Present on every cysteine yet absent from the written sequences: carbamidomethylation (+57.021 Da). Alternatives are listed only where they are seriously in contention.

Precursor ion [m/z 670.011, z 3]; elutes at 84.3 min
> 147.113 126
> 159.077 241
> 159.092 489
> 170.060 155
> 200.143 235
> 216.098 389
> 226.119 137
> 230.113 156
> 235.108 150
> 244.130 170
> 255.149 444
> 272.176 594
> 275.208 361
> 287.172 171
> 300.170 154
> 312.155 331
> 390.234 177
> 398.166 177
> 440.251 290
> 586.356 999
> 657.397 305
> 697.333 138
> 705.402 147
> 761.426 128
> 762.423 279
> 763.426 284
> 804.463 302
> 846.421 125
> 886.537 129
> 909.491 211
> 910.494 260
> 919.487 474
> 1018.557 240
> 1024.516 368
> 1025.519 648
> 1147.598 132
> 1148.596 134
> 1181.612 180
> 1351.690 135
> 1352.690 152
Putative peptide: WLQTQGFEVDFAPVDKK - 99%
PTMs: none
Molecular formula: C94H138N22O27
Monoisotopic mass: 2007.0102 Da
Protein's organism: Streptococcus mutans
Precursor neutral mass: 2007.011 Da
Residues the ladder does not order: W1-L2, Q3-Q5, G6-F7, P13-V14
Assigned peaks:
147.113: y1
159.092: immonium W
230.113: QT internal
244.130: DK internal
272.176: a2
275.208: y2
300.170: b2
312.155: PVD internal
390.234: y3
440.251: PVDK internal
586.356: y5
657.397: y6
697.333: b6-NH3
804.463: y7
846.421: y15-NH3++
919.487: y8
1018.557: y9
1147.598: y10
1148.596: y10 13C
1351.690: y12
1352.690: y12 13C

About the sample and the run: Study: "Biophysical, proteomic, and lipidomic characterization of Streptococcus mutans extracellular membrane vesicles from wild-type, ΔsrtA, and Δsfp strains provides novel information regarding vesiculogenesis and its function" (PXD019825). Species sampled: Streptococcus mutans serotype C. The sample: material: cytoplasmic membrane; medium: Terleckyj defined medium; genotype: wild type. Proteins were subjected to digestion with trypsin. Measured on Q Exactive HF.